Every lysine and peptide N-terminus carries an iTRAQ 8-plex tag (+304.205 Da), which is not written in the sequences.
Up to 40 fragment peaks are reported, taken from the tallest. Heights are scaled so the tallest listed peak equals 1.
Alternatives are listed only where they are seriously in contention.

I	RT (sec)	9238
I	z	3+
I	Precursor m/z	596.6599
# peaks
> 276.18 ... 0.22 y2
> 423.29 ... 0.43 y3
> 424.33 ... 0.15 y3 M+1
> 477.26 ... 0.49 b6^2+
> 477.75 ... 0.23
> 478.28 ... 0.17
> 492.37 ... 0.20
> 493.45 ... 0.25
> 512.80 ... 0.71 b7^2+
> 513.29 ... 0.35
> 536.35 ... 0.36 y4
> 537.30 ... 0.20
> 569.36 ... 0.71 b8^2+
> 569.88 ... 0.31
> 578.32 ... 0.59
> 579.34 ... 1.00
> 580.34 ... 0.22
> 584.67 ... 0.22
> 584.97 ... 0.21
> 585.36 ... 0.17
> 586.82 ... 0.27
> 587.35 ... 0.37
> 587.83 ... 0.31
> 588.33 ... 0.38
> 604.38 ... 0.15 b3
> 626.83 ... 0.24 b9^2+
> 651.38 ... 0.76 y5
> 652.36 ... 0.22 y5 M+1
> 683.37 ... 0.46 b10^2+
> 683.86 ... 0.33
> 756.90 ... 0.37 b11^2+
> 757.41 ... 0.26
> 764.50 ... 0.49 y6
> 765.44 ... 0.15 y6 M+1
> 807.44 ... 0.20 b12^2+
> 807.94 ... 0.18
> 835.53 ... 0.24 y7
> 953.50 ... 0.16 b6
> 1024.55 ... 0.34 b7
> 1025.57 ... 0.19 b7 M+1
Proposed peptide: GEIYDAAIDLFTR
Probability: 99%
Runners-up: none
Modifications: only the fixed ones
Molecular formula: C74[13C]7H126N19[15N]O25
Monoisotopic mass: 1786.9408 Da
Error: +9.5 ppm
Matched intensity: 53%
Measured neutral mass: 1786.958 Da

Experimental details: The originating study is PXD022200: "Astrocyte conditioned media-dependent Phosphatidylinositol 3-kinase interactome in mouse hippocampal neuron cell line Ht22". Species of origin: Mus musculus. Recorded for this sample: strain: Ht22; material: cells; extract: PI3K p85 immunoprecipitate; mixed channels: astrocyte conditioned media x3, cell-free media x3, blocking-peptide negative control. Enzymatic digestion was performed using trypsin. Instrument: Orbitrap Fusion, CID. Fragment tolerance: 0.5 m/z.